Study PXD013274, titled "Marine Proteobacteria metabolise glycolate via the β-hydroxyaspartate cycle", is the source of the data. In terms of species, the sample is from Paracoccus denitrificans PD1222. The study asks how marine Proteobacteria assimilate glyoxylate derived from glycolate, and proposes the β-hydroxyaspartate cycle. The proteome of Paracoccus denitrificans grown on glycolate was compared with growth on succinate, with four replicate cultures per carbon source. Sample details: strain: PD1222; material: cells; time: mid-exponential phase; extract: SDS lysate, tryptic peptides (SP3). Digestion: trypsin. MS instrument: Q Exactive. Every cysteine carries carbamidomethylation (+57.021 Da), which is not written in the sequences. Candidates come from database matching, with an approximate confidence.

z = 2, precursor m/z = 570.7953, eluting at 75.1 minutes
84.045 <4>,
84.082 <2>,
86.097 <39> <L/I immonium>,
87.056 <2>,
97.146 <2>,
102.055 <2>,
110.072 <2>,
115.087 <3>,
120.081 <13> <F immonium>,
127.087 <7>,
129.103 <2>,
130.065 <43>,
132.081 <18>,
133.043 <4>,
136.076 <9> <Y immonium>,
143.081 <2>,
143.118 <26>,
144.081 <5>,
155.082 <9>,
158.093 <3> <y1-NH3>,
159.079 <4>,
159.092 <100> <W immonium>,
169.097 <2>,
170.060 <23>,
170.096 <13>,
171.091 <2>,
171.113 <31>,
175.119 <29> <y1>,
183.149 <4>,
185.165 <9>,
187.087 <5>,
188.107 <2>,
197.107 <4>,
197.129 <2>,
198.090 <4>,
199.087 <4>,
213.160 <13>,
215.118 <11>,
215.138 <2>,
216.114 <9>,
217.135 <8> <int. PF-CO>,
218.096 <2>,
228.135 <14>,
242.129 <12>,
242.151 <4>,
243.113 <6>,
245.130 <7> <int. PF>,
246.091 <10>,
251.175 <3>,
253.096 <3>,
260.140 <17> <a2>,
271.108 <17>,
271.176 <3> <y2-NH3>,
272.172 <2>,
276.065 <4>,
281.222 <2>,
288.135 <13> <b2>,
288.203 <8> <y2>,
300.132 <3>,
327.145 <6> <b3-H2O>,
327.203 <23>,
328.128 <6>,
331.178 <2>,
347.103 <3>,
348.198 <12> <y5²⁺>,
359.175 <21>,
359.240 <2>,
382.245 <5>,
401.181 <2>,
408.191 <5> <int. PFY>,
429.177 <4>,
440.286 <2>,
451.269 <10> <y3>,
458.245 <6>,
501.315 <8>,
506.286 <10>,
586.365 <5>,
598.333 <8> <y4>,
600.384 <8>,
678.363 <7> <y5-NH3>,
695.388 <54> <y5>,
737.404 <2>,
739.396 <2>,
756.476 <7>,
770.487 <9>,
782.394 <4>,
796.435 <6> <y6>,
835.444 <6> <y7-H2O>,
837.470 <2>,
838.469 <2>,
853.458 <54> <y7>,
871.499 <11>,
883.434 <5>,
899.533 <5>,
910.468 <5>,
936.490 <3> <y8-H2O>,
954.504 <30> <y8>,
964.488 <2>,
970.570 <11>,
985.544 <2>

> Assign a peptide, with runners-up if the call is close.
WTGTPFYLR (confidence 0.99)
Probably co-isolated: VAAEGLVGVAVR, 2+, precursor 570.84. Ions: b2 171.11, b3 242.15, y5 501.32, y6 600.38, y8 770.49, y9 899.53, y10 970.57